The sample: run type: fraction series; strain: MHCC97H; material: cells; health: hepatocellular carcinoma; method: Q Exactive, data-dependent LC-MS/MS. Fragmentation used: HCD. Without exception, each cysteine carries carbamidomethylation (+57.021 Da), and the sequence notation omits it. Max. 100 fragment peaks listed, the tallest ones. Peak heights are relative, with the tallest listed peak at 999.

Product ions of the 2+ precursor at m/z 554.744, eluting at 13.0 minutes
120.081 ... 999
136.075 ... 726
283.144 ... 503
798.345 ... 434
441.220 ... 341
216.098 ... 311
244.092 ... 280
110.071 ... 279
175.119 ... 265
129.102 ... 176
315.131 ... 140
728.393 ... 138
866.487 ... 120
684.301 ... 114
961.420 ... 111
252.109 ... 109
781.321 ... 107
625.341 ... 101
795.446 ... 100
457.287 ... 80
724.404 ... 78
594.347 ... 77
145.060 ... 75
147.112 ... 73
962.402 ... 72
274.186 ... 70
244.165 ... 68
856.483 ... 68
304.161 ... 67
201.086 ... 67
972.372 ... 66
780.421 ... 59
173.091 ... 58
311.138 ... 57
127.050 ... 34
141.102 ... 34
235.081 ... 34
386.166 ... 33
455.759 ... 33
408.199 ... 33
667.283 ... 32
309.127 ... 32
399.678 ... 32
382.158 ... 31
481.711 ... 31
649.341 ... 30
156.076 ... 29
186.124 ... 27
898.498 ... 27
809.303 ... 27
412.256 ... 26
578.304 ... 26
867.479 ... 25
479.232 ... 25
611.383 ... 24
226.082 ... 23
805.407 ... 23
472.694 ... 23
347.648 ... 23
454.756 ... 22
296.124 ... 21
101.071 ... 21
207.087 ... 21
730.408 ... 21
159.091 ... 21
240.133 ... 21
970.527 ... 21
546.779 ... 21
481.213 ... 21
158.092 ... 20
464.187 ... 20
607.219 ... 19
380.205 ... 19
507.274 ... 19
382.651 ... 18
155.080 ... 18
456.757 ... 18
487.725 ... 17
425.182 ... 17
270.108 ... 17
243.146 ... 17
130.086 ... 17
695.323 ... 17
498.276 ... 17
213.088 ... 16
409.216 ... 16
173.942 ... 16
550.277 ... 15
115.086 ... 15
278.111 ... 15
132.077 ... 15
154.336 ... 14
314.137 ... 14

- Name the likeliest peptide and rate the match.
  {"FYNQDHER": "98%"}

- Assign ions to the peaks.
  {"101.071": "imm(Q)", "110.071": "imm(H)", "120.081": "imm(F)", "136.075": "imm(Y)", "158.092": "y1-NH3", "175.119": "y1", "216.098": "int. QD-CO", "244.092": "int. QD", "278.111": "int. YN", "283.144": "a2", "304.161": "y2", "311.138": "b2", "399.678": "y6++", "425.182": "b3", "441.220": "y3", "472.694": "y7-NH3++", "481.213": "y7++", "667.283": "y5-NH3", "684.301": "y5", "781.321": "y6-NH3", "798.345": "y6", "961.420": "y7"}

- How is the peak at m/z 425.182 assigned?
  The peak at m/z 425.182 is b3: the first 3 residues (FYN), charge 1+.

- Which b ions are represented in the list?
  b2 and b3.